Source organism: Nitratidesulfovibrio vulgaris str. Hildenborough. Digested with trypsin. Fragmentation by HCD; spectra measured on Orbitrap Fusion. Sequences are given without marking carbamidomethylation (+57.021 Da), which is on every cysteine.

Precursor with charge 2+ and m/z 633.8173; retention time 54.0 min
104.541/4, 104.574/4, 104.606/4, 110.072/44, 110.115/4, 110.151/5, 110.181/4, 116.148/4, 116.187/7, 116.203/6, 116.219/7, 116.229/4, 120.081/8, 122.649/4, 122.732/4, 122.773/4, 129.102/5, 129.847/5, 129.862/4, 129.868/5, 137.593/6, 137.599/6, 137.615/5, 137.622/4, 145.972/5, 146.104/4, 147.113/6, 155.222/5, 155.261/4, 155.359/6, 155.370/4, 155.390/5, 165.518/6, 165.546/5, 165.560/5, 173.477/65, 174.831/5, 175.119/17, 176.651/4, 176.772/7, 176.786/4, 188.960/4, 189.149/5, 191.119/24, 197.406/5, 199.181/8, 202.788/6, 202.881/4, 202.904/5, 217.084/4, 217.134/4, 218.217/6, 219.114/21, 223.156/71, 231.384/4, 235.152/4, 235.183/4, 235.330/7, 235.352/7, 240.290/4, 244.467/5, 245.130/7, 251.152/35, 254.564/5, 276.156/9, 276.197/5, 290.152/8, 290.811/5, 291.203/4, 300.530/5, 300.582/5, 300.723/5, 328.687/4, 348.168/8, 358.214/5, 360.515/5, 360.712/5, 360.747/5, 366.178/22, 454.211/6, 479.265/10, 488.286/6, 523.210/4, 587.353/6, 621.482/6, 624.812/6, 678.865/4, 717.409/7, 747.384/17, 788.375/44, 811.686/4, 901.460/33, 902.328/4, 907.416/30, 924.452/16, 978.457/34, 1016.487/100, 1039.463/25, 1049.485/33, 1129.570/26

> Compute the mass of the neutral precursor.
1265.620 Da; that is (m/z − 1.00728) times 2.

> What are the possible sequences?
HIDLPQEMQR (0.99)

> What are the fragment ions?
y8 (1016.487), a2 (223.156), Imm-H (110.072), y6 (788.375), b2 (251.152), y7 (901.460), y9 (1129.570), b3 (366.178), y1 (175.119), b4 (479.265), b3-H2O (348.168), parent-H2O 2+ (624.812)
Probable co-eluting peptide: AFAACCVEALR (2+), giving b2 (219.114), b3 (290.152), y4 (488.286), y5 (587.353), y6 (747.384), y7 (907.416), y8 (978.457), y9 (1049.485)